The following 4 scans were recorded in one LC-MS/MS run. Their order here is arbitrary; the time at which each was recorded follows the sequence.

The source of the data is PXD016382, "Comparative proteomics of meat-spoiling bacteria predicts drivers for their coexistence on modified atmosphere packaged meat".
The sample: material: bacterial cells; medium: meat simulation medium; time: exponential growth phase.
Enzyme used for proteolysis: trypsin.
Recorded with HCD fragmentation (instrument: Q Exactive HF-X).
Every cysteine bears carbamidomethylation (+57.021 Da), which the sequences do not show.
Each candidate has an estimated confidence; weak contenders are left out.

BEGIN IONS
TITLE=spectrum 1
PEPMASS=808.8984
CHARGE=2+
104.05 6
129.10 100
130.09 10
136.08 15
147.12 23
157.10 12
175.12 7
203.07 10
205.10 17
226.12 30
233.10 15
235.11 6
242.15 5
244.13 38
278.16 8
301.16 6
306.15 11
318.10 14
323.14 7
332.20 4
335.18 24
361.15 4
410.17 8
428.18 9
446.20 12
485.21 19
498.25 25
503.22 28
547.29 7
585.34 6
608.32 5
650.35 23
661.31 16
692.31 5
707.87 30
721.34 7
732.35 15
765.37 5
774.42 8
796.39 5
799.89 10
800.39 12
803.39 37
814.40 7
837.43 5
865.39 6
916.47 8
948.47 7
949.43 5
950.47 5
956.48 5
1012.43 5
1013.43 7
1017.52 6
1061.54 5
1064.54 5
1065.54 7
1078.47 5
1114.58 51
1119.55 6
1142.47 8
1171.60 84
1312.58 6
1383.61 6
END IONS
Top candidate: SDDKGPTIAAYYGMK (confident)
Fragment assignments: y1+ at 147.12; y2+ at 278.16; y3+ at 335.18; y4+ at 498.25; y5+ at 661.31; y6+ at 732.35; y7+ at 803.39; y8+ at 916.47; y9+ at 1017.52; y10+ at 1114.58; y11+ at 1171.60; y12++ at 650.35; y13++ at 707.87; b2+ at 203.07; b3+ at 318.10; b4+ at 446.20; b5+ at 503.22; b8+ at 814.40; b10+ at 956.48; b11+ at 1119.55; y1-H2O+ at 129.10; y1-NH3+ at 130.09; b4-H2O+ at 428.18; b5-H2O+ at 485.21; b8-H2O+ at 796.39; parent-H2O++ at 799.89; internal AY at 235.11; internal DK at 244.13; internal DKG at 301.16; internal AAY at 306.15; immonium M at 104.05; immonium Y at 136.08; parent-H2O++ iso1 at 800.39
Retention time: 43.6 min

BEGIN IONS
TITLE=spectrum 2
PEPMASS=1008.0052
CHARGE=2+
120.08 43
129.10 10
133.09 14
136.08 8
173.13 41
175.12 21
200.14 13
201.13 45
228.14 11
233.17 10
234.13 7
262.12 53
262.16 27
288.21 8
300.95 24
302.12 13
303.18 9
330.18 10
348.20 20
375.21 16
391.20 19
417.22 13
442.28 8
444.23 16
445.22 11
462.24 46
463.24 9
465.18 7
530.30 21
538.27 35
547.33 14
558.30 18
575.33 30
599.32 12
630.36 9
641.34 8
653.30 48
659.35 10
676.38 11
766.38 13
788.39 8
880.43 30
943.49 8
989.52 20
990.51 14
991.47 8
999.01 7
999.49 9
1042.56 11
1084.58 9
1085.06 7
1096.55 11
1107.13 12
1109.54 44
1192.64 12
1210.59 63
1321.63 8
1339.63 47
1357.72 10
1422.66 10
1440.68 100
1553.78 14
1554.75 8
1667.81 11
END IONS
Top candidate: SLFNITETTQNIDFESR (confident)
Fragment assignments: y1+ at 175.12; y2+ at 262.16; y3+ at 391.20; y4+ at 538.27; y5+ at 653.30; y6+ at 766.38; y7+ at 880.43; y9+ at 1109.54; y10+ at 1210.59; y11+ at 1339.63; y12+ at 1440.68; y13+ at 1553.78; y14+ at 1667.81; b2+ at 201.13; b3+ at 348.20; b4+ at 462.24; b5+ at 575.33; b6+ at 676.38; y8-NH3+ at 991.47; y11-H2O+ at 1321.63; b3-H2O+ at 330.18; b4-H2O+ at 444.23; b4-NH3+ at 445.22; b5-NH3+ at 558.30; b6-NH3+ at 659.35; b7-NH3+ at 788.39; b9-H2O+ at 989.52; a2+ at 173.13; a5+ at 547.33; parent-H2O++ at 999.01; parent-NH3++ at 999.49; internal NI-CO at 200.14; internal NI at 228.14; internal FN-CO at 234.13; internal FN at 262.12; internal LFN at 375.21; immonium F at 120.08
Retention time: 56.9 min

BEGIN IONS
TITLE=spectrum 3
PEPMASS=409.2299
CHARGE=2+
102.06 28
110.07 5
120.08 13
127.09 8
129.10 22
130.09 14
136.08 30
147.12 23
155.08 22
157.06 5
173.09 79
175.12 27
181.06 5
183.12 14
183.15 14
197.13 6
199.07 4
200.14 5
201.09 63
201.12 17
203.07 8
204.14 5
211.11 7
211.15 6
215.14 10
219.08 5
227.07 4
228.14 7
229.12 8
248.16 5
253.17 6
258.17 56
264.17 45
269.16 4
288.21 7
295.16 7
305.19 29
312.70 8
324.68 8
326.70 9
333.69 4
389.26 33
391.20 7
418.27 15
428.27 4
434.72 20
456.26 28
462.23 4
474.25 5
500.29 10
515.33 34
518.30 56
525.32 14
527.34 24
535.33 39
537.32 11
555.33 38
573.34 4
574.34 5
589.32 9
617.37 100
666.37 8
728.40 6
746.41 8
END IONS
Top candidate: AEVETLR (confident)
Fragment assignments: y1+ at 175.12; y2+ at 288.21; y3+ at 389.26; y4+ at 518.30; y5+ at 617.37; y6+ at 746.41; b2+ at 201.09; y4-H2O+ at 500.29; y6-H2O+ at 728.40; a2+ at 173.09; immonium E at 102.06
Retention time: 31.5 min

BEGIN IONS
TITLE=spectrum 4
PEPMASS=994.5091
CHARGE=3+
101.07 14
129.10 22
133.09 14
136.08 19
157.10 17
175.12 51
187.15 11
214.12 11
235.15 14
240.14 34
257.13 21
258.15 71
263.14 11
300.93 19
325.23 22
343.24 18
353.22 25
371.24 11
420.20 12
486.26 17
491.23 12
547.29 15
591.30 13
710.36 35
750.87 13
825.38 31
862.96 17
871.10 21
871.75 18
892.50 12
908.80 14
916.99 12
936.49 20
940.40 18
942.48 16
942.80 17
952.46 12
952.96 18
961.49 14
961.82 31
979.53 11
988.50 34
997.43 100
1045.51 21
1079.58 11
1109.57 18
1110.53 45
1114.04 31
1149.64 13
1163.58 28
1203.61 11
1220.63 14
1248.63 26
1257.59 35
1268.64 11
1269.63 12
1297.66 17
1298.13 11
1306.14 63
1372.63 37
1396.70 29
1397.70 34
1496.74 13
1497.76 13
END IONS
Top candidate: VGTLN[+0.9840]GIVHSVAFANKDFLGDDYSAVDR (confident)
Fragment assignments: y1+ at 175.12; y5+ at 547.29; y6+ at 710.36; y7+ at 825.38; y8+ at 940.40; y9+ at 997.43; y10+ at 1110.53; y11+ at 1257.59; y12+ at 1372.63; y13++ at 750.87; y17++ at 952.46; y19++ at 1045.51; y20++ at 1114.04; y21++ at 1163.58; y23++ at 1248.63; y24++ at 1306.14; y26+++ at 942.48; b2+ at 157.10; b3+ at 258.15; b4+ at 371.24; b5+ at 486.26; b9+ at 892.50; b10+ at 979.53; b12+ at 1149.64; b17++ at 862.96; b18++ at 936.49; b3-H2O+ at 240.14; b4-H2O+ at 353.22; a2+ at 129.10; a4+ at 343.24; parent-H2O+++ at 988.50; immonium Y at 136.08; y17++ iso1 at 952.96
Retention time: 55.1 min